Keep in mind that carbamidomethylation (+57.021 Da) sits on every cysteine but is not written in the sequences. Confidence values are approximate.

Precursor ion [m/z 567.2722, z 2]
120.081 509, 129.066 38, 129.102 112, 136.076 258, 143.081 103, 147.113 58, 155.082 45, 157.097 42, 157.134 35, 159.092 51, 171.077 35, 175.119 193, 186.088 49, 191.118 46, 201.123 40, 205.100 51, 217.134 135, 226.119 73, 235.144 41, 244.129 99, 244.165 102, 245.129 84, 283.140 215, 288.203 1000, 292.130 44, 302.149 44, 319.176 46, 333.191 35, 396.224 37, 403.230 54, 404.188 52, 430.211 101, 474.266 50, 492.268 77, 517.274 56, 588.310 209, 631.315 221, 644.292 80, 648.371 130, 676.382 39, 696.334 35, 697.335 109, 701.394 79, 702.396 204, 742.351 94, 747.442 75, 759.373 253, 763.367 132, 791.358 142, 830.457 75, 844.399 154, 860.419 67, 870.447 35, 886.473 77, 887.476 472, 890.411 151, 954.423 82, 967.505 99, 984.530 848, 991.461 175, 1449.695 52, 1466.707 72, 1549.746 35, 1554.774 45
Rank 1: [+43.0058]-VTMQNLNDR
Match confidence: fairly high, 85%
Competing matches: none
Modified residues: carbamylation on the N-terminus | Molecular formula: C44H76N16O17S | Precursor mass error: +0.3 ppm | Bonds covered: 8 of 8 | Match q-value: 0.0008 | Residues whose order the peaks leave open: none
Peak assignments: 143.081 -> b1 | 175.119 -> y1 | 226.119 -> b2-H2O | 244.129 -> b2 | 404.188 -> y3 | 517.274 -> y4 | 631.315 -> y5 | 742.351 -> y6-NH3 | 759.373 -> y6 | 844.399 -> b7 | 890.411 -> y7 | 991.461 -> y8

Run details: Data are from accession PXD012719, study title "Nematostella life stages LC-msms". The sample was prepared from Nematostella vectensis. The proteins underwent trypsin digestion. Instrument used: Q Exactive. The software merged each recognised isotope cluster into one peak at charge 1.